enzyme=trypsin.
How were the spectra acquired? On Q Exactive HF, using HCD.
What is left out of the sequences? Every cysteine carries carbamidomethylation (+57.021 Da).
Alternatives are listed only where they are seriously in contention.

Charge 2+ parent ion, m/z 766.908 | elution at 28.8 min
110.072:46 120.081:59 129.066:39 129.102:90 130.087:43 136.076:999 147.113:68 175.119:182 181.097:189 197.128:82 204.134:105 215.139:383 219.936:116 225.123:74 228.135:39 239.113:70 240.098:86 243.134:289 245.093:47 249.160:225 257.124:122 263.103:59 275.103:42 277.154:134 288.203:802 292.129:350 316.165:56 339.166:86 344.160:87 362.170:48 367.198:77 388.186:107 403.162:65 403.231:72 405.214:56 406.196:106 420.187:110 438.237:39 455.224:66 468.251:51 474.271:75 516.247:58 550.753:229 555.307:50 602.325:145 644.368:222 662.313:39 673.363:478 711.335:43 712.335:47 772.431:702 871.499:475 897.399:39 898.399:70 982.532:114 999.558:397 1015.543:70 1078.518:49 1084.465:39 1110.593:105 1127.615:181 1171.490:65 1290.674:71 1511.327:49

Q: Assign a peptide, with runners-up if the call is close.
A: ELYQQVVAQADLR, very high, 99%

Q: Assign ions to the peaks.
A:
| m/z | ion |
|---|---|
| 136.08 | immonium Y |
| 175.12 | y_1 |
| 215.14 | a_2 |
| 225.12 | b_2-H2O |
| 228.14 | internal QV |
| 243.13 | b_2 |
| 249.16 | internal LY-CO |
| 257.12 | internal QQ |
| 277.15 | internal LY |
| 288.20 | y_2 |
| 292.13 | internal YQ |
| 388.19 | b_3-H2O |
| 403.23 | y_3 |
| 405.21 | internal LYQ |
| 406.20 | b_3 |
| 420.19 | internal YQQ |
| 474.27 | y_4 |
| 516.25 | b_4-H2O |
| 555.31 | y_10-H2O++ |
| 602.33 | y_5 |
| 662.31 | b_5 |
| 673.36 | y_6 |
| 772.43 | y_7 |
| 871.50 | y_8 |
| 982.53 | y_9-NH3 |
| 999.56 | y_9 |
| 1110.59 | y_10-NH3 |
| 1127.62 | y_10 |
| 1290.67 | y_11 |

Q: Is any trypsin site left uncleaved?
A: No, none.

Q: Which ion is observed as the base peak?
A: The signal at m/z 136.076 corresponds to immonium Y, namely the immonium ion of tyrosine.